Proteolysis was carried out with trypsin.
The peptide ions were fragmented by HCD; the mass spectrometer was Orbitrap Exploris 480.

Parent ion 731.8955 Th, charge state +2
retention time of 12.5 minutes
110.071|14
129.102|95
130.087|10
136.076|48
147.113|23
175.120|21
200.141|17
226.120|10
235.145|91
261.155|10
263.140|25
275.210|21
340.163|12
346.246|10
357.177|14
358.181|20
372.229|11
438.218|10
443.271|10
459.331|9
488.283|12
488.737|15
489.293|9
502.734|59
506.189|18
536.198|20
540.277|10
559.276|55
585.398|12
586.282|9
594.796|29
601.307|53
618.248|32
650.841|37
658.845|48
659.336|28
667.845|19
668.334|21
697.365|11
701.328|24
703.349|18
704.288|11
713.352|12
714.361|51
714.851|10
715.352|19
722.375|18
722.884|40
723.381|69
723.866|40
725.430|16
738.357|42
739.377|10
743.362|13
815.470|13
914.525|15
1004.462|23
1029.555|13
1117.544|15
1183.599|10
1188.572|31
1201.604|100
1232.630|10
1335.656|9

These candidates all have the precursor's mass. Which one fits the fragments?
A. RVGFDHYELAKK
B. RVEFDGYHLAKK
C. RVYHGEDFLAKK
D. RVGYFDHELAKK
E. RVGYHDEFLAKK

It is D, RVGYFDHELAKK. The matched b and y ions number 12 for A, 11 for B, 11 for C, 14 for D and 11 for E.

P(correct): 99%
What each peak is:
147.113: y1
275.210: y2
346.246: y3
459.331: y4
725.430: y6
738.357: b6
438.218: b7 2+
1004.462: b8
502.734: b8 2+
1117.544: b9
559.276: b9 2+
1188.572: b10
594.796: b10 2+
658.845: b11 2+
129.102: y1-H2O
130.087: y1-NH3
586.282: b10-NH3 2+
722.884: precursor-H2O 2+
723.381: precursor-NH3 2+
110.071: immonium H
136.076: immonium Y